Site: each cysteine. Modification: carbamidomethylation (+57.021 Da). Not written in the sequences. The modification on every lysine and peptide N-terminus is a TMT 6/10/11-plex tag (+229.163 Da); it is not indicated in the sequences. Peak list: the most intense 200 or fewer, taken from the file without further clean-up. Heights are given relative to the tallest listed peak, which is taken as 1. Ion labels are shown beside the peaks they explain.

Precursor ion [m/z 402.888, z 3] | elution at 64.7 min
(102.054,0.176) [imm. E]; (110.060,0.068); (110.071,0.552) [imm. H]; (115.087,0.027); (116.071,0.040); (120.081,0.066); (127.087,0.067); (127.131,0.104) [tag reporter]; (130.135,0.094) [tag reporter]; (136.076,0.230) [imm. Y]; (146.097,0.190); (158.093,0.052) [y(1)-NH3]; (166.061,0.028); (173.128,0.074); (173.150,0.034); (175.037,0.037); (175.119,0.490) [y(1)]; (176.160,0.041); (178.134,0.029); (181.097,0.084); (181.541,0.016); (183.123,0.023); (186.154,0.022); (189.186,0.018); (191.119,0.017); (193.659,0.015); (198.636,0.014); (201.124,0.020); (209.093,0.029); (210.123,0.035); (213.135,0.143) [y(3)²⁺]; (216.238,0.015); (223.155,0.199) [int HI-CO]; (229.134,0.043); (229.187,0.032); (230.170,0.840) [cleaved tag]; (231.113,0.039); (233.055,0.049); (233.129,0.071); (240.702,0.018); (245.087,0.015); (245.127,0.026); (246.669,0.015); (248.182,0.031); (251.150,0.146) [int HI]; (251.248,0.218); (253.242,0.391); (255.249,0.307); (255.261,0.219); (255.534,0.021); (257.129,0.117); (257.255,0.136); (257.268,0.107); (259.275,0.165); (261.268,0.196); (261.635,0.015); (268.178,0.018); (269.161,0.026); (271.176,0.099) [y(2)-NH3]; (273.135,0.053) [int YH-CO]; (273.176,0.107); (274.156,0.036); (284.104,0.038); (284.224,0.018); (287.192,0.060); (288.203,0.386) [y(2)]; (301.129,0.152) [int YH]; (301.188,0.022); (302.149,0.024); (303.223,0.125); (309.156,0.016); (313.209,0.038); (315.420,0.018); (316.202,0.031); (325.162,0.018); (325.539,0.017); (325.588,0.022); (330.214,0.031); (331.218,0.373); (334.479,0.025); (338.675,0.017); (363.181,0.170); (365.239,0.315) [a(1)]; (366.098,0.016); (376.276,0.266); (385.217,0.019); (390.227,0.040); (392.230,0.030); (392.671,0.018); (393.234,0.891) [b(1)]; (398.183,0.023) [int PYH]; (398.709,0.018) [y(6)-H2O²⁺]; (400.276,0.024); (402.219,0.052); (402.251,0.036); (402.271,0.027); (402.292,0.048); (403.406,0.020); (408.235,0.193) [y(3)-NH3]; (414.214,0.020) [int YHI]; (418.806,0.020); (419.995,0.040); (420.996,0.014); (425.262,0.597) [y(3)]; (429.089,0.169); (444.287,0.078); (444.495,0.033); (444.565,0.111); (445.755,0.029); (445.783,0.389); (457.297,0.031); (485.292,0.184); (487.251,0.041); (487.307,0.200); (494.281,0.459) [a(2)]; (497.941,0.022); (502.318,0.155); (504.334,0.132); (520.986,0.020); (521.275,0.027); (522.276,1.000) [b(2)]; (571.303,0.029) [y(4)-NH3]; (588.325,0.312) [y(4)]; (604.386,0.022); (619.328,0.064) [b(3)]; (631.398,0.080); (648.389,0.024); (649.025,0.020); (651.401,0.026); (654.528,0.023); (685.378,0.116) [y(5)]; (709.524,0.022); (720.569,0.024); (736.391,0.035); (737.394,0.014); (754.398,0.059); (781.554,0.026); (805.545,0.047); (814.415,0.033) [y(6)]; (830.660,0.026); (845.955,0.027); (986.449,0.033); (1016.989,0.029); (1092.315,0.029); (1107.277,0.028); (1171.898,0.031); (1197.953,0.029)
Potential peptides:
- YEPYHIR | secure
Modifications: only the fixed ones
Elemental formula: C54[13C]4H84N13[15N]O14
Measured neutral mass: 1205.642 Da

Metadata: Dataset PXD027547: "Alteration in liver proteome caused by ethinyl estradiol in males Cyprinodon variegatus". The biological source of the sample is Cyprinodon variegatus. Experimental condition: run type: fraction series; material: liver; sex: male; TMT mix: 5 ethinyl estradiol 100 ng/L pools and 5 solvent control (DMSO) pools; time: 7 days exposure. Proteins were proteolysed with trypsin. The peptides were measured on LTQ Orbitrap Elite.